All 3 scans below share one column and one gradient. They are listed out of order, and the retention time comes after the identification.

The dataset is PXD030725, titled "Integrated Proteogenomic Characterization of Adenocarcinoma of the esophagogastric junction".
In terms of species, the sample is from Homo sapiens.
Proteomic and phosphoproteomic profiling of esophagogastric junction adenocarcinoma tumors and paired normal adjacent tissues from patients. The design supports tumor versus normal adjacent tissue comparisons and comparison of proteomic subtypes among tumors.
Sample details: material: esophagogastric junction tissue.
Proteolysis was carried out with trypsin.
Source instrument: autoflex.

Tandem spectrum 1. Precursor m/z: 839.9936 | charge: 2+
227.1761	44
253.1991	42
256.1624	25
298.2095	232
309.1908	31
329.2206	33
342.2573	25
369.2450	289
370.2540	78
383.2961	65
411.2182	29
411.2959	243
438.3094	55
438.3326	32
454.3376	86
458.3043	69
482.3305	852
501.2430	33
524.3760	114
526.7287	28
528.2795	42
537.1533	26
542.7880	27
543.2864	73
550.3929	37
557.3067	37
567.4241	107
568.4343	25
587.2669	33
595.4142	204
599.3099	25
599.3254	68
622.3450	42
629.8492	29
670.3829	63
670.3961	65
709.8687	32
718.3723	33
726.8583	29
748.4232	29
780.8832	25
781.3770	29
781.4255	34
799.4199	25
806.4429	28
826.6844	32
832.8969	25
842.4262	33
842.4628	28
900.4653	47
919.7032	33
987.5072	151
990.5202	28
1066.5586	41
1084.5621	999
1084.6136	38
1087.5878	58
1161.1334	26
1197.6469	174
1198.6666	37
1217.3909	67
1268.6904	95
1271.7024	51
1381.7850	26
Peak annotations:
- 458.3043: y4
- 670.3829: y6 +PD
- 799.4199: y7 +E
- 900.4653: y8 +T
- 987.5072: y9 +S
- 1084.5621: y10 +P
- 542.7880: y10++
- 1197.6469: y11 +L
- 599.3254: y11++
- 1268.6904: y12 +A
- 1381.7850: y13 +L
- 298.2095: b3 +IAL
- 411.2959: b4 +L
- 482.3305: b5 +A
- 595.4142: b6 +L
- 781.4255: y7-H2O
- 1066.5586: y10-H2O
- 454.3376: a5
- 567.4241: a6
- 227.1761: internal LL
Candidates, best first:
#1 IALLALPSTEPDGLLR | 99%
RT (min): 79.7

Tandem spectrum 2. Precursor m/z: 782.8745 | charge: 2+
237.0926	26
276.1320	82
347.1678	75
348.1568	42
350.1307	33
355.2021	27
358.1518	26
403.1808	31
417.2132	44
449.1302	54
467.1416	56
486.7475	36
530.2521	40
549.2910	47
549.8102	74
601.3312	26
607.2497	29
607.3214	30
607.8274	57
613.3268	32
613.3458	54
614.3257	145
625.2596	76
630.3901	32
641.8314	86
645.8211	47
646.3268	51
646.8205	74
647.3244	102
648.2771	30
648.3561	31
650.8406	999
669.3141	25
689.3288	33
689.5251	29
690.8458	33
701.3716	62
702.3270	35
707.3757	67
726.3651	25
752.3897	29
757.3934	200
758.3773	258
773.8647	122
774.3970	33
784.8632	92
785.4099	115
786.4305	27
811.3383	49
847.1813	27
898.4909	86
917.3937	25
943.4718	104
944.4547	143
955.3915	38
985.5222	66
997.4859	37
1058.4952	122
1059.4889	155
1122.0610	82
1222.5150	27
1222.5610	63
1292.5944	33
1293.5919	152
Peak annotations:
- 549.2910: y5
- 648.3561: y6 +V
- 785.4099: y7 +H
- 898.4909: y8 +L
- 985.5222: y9 +S
- 549.8102: y10++ +L
- 607.3214: y11++ +D
- 650.8406: y12++ +S
- 707.3757: y13++ +I
- 467.1416: b4
- 917.3937: b8
- 641.8314: y12-H2O++
- 449.1302: b4-H2O
- 237.0926: a2
- 773.8647: prec-H2O++
- 403.1808: internal SDLS
Candidates, best first:
#1 C[+47.9847]ISDLSLHVATTEK | 90%
RT (min): 47.3

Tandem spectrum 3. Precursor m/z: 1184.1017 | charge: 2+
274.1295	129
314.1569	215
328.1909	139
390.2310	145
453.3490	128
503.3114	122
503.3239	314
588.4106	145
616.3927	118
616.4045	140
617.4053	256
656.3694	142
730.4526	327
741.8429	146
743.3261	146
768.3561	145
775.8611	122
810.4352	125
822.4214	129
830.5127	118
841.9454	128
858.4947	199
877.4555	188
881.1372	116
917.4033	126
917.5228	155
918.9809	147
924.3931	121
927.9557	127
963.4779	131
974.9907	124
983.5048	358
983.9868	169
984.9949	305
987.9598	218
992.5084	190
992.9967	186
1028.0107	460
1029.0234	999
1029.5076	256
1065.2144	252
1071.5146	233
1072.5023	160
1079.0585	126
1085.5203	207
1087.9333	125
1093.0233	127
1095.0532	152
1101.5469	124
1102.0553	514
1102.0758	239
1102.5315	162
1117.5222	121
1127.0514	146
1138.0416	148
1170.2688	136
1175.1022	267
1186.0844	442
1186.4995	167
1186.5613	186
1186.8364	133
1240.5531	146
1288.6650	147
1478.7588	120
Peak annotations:
- 1186.5613: y11
- 390.2310: b3 +ILY
- 503.3239: b4 +L
- 616.4045: b5 +I
- 730.4526: b6 +N
- 858.4947: b7 +Q
- 841.9454: b15++
- 877.4555: b16++ +A
- 992.5084: b18++ +TE
- 1028.0107: b19++ +A
- 1101.5469: b20++ +F
- 918.9809: b17-H2O++
- 983.5048: b18-H2O++
- 983.9868: b18-NH3++
- 1093.0233: b20-NH3++
- 588.4106: a5
- 830.5127: a7
- 1175.1022: prec-H2O++
Candidates, best first:
#1 ILYLINQGEHLGTTEATEAFF | 99%
RT (min): 80.7